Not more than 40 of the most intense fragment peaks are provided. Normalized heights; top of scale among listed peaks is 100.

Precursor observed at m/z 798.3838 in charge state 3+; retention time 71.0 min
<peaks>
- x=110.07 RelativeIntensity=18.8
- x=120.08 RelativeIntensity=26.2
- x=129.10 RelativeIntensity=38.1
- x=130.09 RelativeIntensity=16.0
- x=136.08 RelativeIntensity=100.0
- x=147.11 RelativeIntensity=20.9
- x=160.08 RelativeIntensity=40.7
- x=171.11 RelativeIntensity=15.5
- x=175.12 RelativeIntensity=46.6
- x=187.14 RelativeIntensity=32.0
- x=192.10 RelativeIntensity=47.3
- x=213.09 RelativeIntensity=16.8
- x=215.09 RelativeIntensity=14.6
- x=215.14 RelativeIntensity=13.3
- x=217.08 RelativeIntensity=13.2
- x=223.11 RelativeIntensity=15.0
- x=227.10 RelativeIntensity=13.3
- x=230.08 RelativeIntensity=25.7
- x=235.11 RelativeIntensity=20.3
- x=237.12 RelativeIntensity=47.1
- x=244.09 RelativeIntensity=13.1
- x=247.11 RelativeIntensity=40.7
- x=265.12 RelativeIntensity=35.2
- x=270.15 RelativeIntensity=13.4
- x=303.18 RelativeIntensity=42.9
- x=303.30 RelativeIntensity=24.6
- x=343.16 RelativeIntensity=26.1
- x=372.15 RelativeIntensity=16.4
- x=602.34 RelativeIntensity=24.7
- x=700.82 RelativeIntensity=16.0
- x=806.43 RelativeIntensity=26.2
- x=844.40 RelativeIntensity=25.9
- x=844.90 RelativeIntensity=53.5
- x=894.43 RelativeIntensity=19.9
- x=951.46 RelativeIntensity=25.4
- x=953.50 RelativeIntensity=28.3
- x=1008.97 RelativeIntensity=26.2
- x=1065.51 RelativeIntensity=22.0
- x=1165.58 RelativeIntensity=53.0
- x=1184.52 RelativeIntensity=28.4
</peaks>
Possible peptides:
  YTIDNVSSLAQPEEEEREQR: 90%
PTMs: none
Theoretical neutral mass: 2392.1143 Da
Precursor mass error: +6.4 ppm
Intensity explained: 36%
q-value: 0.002
Source protein: Tectonic-like complex member MKS1 (Mks1, Q5SW45)
Assignments:
<peaks>
- x=110.07 RelativeIntensity=18.8 ann=unknown
- x=120.08 RelativeIntensity=26.2 ann=unknown
- x=129.10 RelativeIntensity=38.1 ann=unknown
- x=130.09 RelativeIntensity=16.0 ann=unknown
- x=136.08 RelativeIntensity=100.0 ann=Imm-Y
- x=147.11 RelativeIntensity=20.9 ann=unknown
- x=160.08 RelativeIntensity=40.7 ann=unknown
- x=171.11 RelativeIntensity=15.5 ann=unknown
- x=175.12 RelativeIntensity=46.6 ann=y1
- x=187.14 RelativeIntensity=32.0 ann=unknown
- x=192.10 RelativeIntensity=47.3 ann=unknown
- x=213.09 RelativeIntensity=16.8 ann=unknown
- x=215.09 RelativeIntensity=14.6 ann=unknown
- x=215.14 RelativeIntensity=13.3 ann=unknown
- x=217.08 RelativeIntensity=13.2 ann=unknown
- x=223.11 RelativeIntensity=15.0 ann=unknown
- x=227.10 RelativeIntensity=13.3 ann=unknown
- x=230.08 RelativeIntensity=25.7 ann=unknown
- x=235.11 RelativeIntensity=20.3 ann=unknown
- x=237.12 RelativeIntensity=47.1 ann=a2
- x=244.09 RelativeIntensity=13.1 ann=unknown
- x=247.11 RelativeIntensity=40.7 ann=b2-18
- x=265.12 RelativeIntensity=35.2 ann=b2
- x=270.15 RelativeIntensity=13.4 ann=unknown
- x=303.18 RelativeIntensity=42.9 ann=y2
- x=303.30 RelativeIntensity=24.6 ann=unknown
- x=343.16 RelativeIntensity=26.1 ann=IDN internal
- x=372.15 RelativeIntensity=16.4 ann=unknown
- x=602.34 RelativeIntensity=24.7 ann=unknown
- x=700.82 RelativeIntensity=16.0 ann=y11^2+
- x=806.43 RelativeIntensity=26.2 ann=unknown
- x=844.40 RelativeIntensity=25.9 ann=y14^2+
- x=844.90 RelativeIntensity=53.5 ann=unknown
- x=894.43 RelativeIntensity=19.9 ann=unknown
- x=951.46 RelativeIntensity=25.4 ann=unknown
- x=953.50 RelativeIntensity=28.3 ann=unknown
- x=1008.97 RelativeIntensity=26.2 ann=unknown
- x=1065.51 RelativeIntensity=22.0 ann=unknown
- x=1165.58 RelativeIntensity=53.0 ann=unknown
- x=1184.52 RelativeIntensity=28.4 ann=y9-17
</peaks>

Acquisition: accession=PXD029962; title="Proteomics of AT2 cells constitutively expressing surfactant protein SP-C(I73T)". The sample was prepared from Mus musculus. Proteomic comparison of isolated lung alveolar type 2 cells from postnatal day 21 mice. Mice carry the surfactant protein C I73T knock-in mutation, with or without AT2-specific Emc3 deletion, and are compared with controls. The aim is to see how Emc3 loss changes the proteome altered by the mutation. Sample details: strain: C57BL/6J; material: isolated lung alveolar type 2 cells; genotype: Sftpc I73T knock-in (I73T/CreERT). Peptides were generated by digestion with trypsin. Instrument = Q Exactive HF; fragmentation = HCD.